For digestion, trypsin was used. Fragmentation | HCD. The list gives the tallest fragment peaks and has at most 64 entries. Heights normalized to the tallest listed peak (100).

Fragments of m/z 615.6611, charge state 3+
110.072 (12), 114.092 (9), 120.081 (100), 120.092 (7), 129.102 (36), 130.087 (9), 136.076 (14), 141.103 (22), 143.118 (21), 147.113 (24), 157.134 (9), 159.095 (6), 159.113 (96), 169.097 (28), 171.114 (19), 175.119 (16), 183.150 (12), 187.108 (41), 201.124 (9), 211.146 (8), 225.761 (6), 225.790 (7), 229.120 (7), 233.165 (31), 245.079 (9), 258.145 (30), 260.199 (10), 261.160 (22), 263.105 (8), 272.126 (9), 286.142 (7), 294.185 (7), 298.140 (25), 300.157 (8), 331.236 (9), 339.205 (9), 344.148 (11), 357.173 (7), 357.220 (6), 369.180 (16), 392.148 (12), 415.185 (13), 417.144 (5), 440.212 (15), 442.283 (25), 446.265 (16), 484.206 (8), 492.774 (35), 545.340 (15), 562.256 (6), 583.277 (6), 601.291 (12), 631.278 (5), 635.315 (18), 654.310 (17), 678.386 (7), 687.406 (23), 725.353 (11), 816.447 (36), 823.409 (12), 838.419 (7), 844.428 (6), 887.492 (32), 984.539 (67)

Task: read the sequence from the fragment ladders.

Charge 3+ and m/z 615.6611 put the neutral mass of the precursor at 1843.961 Da.

y ions: C-terminus first, starting mass water plus a proton (19.018):
y1 147.113: +128.095 = K
y2 260.199: +113.086 = L/I
y3 331.236: +71.037 = A
y4 446.265: +115.029 = D
y5 545.340: +99.075 = V
y7 687.406: +142.066 = a mass that would fit A + A
y8 816.447: +129.041 = E
y9 887.492: +71.045 = A
y10 984.539: +97.047 = P
Spacing between the final y ion and MH+: 860.43 = a gap that this step does not resolve

b ladder as read from the N-terminus, with a proton (1.007) as the base:
b2 187.108: +186.101 = tentatively S + V, order unknown
b3 258.145: +71.037 = A
b4 357.220: +99.075 = V
b6 601.291: +244.071 = tentatively D + E, or M(+15.99) + P, order unknown

Joining the ladders at b 601.291 and y 984.539: 260.15 = tentatively F + L/I, order unknown

Combined: [186.101]AV[244.071][260.15]PAE[142.066]VDALK. These steps give only the mass of each gap. Leu and Ile weigh the same, so both are written L.

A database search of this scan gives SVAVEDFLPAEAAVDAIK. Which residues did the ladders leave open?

- SV: calculated 186.100, observed 186.101
- ED: calculated 244.070, observed 244.071
- FL: calculated 260.152, observed 260.15
- AA: calculated 142.074, observed 142.066
Its calculated mass is 1843.957 Da, and the precursor gives 1843.961.

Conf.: very strong
Peak annotations:
147.11,y1
260.20,y2
331.24,y3
446.27,y4
545.34,y5
687.41,y7
816.45,y8
887.49,y9
984.54,y10
492.77,y10^2
187.11,b2
258.15,b3
357.22,b4
601.29,b6
129.10,y1-18
130.09,y1-17
169.10,b2-18
339.21,b4-18
583.28,b6-18
159.11,a2
143.12,internal VA-28
171.11,internal VA
183.15,internal LP-28
201.12,internal VE-28
211.15,internal LP
229.12,internal VE
233.17,internal FL-28
245.08,internal ED
261.16,internal FL
263.11,internal DF
272.13,internal AEA
286.14,internal AVD
298.14,internal PAE
300.16,internal AVE
344.15,internal VED
369.18,internal PAEA
392.15,internal EDF
415.19,internal AVED
120.08,immonium F